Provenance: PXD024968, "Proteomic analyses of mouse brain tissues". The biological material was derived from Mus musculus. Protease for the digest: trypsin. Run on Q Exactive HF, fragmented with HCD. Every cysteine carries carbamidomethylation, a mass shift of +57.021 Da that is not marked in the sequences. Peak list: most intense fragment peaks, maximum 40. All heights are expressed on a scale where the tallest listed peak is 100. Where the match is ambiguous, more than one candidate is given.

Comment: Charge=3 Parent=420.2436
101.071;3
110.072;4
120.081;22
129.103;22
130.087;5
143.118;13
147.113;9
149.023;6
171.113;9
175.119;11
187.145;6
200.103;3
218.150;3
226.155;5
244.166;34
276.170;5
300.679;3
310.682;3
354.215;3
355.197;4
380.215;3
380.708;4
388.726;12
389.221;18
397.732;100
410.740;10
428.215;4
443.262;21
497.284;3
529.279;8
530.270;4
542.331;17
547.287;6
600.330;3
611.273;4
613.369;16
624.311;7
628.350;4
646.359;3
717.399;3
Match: FKSPSVAVAQPK [secure, 99%]
Modified residues: none; Precursor mass error: +0.7 ppm; Intensity explained: 45%; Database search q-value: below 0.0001; Protein: Electrogenic aspartate/glutamate antiporter SLC25A12, mitochondrial (Slc25a12, Q8BH59); Protein positions: 660-671; Order not fixed by the main ion series: F1-K2, S3-S5, A9-Q10
Peak assignments: y2 244.17, y1-H2O 129.10, imm F 120.08, y4 443.26, y5 542.33, y6 613.37, y1 147.11, b5-H2O 529.28, b5 547.29, b2 276.17, y1-NH3 130.09, y2-H2O 226.16, y3-NH3 355.20, b6-H2O 628.35, imm Q 101.07, b6 646.36, b7 717.40, y3-H2O 354.22